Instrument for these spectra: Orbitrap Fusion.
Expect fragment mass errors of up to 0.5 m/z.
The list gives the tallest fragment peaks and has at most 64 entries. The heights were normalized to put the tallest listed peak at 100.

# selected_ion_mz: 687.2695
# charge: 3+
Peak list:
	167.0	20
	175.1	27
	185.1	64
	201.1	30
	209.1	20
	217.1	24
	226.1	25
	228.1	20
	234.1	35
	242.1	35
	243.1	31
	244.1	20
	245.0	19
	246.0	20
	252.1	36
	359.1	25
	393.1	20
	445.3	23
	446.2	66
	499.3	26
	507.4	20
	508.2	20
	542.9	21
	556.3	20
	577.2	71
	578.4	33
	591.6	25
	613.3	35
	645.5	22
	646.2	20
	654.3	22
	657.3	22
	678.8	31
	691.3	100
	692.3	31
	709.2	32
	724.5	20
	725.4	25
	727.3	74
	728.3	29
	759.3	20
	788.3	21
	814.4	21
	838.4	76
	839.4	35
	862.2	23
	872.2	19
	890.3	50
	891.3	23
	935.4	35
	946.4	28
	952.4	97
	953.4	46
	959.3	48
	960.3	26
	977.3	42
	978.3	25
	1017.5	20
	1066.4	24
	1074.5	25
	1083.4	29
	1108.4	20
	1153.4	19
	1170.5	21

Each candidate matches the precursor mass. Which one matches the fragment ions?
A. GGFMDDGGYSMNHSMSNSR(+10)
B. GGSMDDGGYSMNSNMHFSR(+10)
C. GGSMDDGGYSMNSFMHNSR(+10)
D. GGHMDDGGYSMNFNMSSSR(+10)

GGHMDDGGYSMNFNMSSSR(+10) (D). For the b and y ions, the match counts are 5 for A, 3 for B, 3 for C and 17 for D.

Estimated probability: 99%
Peaks accounted for:
185.1	y1
234.1	b3-H2O
252.1	b3
359.1	y3
446.2	y4
577.2	y5
578.4	y5 13C
613.3	b6
691.3	y6
692.3	y6 13C
709.2	b8-H2O
724.5	y13++
727.3	b8
728.3	b8 13C
838.4	y7
872.2	b9-H2O
890.3	b9
891.3	b9 13C
952.4	y8
953.4	y8 13C
977.3	b10
978.3	b10 13C
1066.4	y9-NH3
1083.4	y9
1108.4	b11
1153.4	y10-NH3
1170.5	y10